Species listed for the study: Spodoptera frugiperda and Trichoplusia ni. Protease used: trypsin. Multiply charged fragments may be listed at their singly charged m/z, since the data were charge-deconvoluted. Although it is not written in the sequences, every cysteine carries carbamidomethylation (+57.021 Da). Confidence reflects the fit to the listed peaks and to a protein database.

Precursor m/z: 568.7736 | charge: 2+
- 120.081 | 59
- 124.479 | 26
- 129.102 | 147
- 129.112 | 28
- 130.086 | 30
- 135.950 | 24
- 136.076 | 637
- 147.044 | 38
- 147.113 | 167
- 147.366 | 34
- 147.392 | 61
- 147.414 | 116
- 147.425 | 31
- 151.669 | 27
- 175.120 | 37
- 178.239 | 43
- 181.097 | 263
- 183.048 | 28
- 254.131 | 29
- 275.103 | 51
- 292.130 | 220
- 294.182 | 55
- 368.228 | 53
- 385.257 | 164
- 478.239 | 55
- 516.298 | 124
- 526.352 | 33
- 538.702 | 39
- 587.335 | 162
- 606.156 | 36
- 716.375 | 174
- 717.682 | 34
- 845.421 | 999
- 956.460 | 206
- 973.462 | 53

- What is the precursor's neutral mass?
  It comes to 1135.533 Da, via (m/z − 1.00728) × 2.

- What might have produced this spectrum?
  YQEEAMPIR, very high, 99%

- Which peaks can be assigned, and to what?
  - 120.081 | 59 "?"
- 124.479 | 26 "?"
- 129.102 | 147 "?"
- 129.112 | 28 "?"
- 130.086 | 30 "?"
- 135.950 | 24 "?"
- 136.076 | 637 "Imm-Y"
- 147.044 | 38 "?"
- 147.113 | 167 "?"
- 147.366 | 34 "?"
- 147.392 | 61 "?"
- 147.414 | 116 "?"
- 147.425 | 31 "?"
- 151.669 | 27 "?"
- 175.120 | 37 "y1"
- 178.239 | 43 "?"
- 181.097 | 263 "?"
- 183.048 | 28 "?"
- 254.131 | 29 "?"
- 275.103 | 51 "b2-NH3"
- 292.130 | 220 "b2"
- 294.182 | 55 "?"
- 368.228 | 53 "y3-NH3"
- 385.257 | 164 "y3"
- 478.239 | 55 "y8-H2O^2"
- 516.298 | 124 "y4"
- 526.352 | 33 "?"
- 538.702 | 39 "?"
- 587.335 | 162 "y5"
- 606.156 | 36 "?"
- 716.375 | 174 "y6"
- 717.682 | 34 "?"
- 845.421 | 999 "y7"
- 956.460 | 206 "y8-NH3"
- 973.462 | 53 "?"

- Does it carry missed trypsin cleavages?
  No site was missed.

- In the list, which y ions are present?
  y1, y3, y4, y5, y6 and y7.

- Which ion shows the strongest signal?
  m/z 845.421 is identified as y7, representing the last 7 residues (EEAMPIR), charge 1+.